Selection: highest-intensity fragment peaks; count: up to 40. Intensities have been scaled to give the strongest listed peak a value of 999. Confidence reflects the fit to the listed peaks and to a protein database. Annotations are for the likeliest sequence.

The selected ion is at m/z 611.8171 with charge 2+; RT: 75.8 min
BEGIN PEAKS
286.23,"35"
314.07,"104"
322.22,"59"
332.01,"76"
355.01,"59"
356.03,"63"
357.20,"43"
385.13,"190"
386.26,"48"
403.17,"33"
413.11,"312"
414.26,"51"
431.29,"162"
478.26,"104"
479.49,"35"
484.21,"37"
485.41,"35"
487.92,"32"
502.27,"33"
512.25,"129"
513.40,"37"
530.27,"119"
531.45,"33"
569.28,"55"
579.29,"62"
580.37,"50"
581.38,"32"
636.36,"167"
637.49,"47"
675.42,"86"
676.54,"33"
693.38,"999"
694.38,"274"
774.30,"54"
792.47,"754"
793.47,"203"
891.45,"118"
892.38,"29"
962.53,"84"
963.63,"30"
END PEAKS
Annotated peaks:
- 314.07: b3-H2O
- 322.22: y2
- 332.01: b3
- 413.11: b4-H2O
- 414.26: b4-H2O isotope
- 431.29: b4
- 478.26: y4
- 502.27: a5
- 512.25: b5-H2O
- 513.40: b5-H2O isotope
- 530.27: b5
- 531.45: b5 isotope
- 569.28: b6-H2O
- 579.29: y5
- 636.36: y6
- 637.49: y6 isotope
- 675.42: y7-H2O
- 676.54: y7-H2O isotope
- 693.38: y7
- 694.38: y7 isotope
- 792.47: y8
- 793.47: y8 isotope
- 891.45: y9
- 892.38: y9 isotope
- 962.53: y10
- 963.63: y10 isotope
Best candidate: EMAVVGGTGVFR
P(correct): 0.99
Other candidates: none
Modified residues: none; Calculated monoisotopic mass: 1221.6176 Da; Mass error: +1.7 ppm; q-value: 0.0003

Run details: The study's record names Triticum aestivum and [Pennisetum] glaucum subsp. monodii. Recorded for this sample: extract: total protein, SDS-PAGE pre-fractionated, in-gel tryptic digest. The enzyme used for digestion was trypsin. For these measurements the instrument was LTQ Orbitrap Elite and fragmentation was done by CID. Fragment masses are of low resolution, good to about 0.5 m/z.